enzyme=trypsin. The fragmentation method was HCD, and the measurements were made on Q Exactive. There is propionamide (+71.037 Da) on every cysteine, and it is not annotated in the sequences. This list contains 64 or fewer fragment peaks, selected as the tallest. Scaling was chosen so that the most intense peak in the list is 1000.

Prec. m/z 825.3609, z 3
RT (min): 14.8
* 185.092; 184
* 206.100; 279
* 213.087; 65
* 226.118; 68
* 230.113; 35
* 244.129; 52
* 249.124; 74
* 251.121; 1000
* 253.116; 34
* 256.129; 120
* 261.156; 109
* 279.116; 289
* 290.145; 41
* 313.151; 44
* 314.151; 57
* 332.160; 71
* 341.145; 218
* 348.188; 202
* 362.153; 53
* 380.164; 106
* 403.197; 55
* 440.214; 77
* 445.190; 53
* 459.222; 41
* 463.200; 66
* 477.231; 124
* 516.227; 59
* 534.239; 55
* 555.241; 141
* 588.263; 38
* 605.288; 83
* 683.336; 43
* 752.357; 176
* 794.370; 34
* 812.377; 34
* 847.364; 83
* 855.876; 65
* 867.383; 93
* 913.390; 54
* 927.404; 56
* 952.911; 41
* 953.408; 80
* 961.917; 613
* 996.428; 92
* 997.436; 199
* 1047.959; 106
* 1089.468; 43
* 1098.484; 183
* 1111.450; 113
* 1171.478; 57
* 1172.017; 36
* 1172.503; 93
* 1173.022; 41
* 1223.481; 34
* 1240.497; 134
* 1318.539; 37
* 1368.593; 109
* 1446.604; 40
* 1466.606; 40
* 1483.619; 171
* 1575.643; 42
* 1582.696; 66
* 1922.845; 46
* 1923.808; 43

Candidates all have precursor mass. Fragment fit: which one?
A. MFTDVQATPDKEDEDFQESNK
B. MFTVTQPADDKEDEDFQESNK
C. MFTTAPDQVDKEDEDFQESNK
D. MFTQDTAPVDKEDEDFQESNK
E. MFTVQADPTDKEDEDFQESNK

Which one? C, MFTTAPDQVDKEDEDFQESNK.

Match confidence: almost certain, 99%
Peak annotations: y2 261.156, y3 348.188, y4 477.231, y5 605.288, y6 752.357, y7 867.383, y8 996.428, y9 1111.450, y10 1240.497, y11 1368.593, y12 1483.619, y13 1582.696, y14(2+) 855.876, y15(2+) 913.390, y16(2+) 961.917, y17(2+) 997.436, y18(2+) 1047.959, y19(2+) 1098.484, y20(2+) 1172.017, b2 279.116, b3 380.164, y2-NH3 244.129, y4-H2O 459.222, y4-H2O(2+) 230.113, y5-NH3 588.263, y10-NH3 1223.481, y12-NH3 1466.606, y14-NH3(2+) 847.364, y16-H2O(2+) 952.911, y16-NH3(2+) 953.408, b3-H2O 362.153, b4-H2O 463.200, b5-H2O 534.239, a2 251.121, int. PD-CO 185.092, int. PD 213.087, int. FT 249.124, int. PDQ 341.145, int. PDQV 440.214, int. PDQVD 555.241, int. PDQVDK 683.336